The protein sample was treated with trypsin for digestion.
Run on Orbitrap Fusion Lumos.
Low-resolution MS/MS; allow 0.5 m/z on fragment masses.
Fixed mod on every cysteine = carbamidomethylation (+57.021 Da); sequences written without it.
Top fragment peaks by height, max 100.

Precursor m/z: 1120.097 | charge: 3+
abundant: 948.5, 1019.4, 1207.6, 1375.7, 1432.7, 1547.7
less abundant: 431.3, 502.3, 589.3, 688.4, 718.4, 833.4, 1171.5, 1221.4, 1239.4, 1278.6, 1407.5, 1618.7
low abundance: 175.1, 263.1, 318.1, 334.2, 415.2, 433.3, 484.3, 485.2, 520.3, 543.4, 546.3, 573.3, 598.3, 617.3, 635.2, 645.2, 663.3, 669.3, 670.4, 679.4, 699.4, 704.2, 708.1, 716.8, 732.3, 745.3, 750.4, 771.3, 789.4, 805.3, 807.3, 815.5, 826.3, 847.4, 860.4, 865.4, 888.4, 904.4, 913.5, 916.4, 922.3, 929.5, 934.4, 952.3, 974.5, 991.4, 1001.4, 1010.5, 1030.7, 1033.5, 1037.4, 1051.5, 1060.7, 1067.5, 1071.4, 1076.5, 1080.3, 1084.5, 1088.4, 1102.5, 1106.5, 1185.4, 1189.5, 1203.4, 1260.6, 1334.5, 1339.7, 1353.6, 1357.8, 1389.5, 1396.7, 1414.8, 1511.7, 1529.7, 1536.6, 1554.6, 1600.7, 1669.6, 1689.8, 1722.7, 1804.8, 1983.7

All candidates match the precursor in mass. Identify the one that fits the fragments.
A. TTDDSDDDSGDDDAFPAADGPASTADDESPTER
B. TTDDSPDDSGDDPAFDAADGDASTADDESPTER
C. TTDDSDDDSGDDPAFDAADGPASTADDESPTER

The answer is C.

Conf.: high
Annotated peaks: 502.3 (y4); 589.3 (y5); 718.4 (y6); 833.4 (y7); 948.5 (y8); 1019.4 (y9); 1207.6 (y11); 1278.6 (y12); 1375.7 (y13); 688.4 (y13++); 1432.7 (y14); 716.8 (y14++); 1547.7 (y15); 1618.7 (y16); 1689.8 (y17); 1804.8 (y18); 1060.7 (y21++); 318.1 (b3); 433.3 (b4); 520.3 (b5); 635.2 (b6); 750.4 (b7); 865.4 (b8); 952.3 (b9); 1239.4 (b12); 1407.5 (b14); 1554.6 (b15); 1669.6 (b16); 1983.7 (b20); 1076.5 (b22++); 484.3 (y4-H2O); 815.5 (y7-H2O); 1001.4 (y9-H2O); 1102.5 (y10-H2O); 1189.5 (y11-H2O); 1260.6 (y12-H2O); 1529.7 (y15-H2O); 1600.7 (y16-H2O); 1051.5 (y21-H2O++); 1353.6 (y27-H2O++); 415.2 (b4-H2O); 617.3 (b6-H2O); 732.3 (b7-H2O); 847.4 (b8-H2O); 934.4 (b9-H2O); 991.4 (b10-H2O); 1106.5 (b11-H2O); 1221.4 (b12-H2O); 1389.5 (b14-H2O); 1536.6 (b15-H2O); 826.3 (b16-H2O++); 1722.7 (b17-H2O); 1067.5 (b22-H2O++)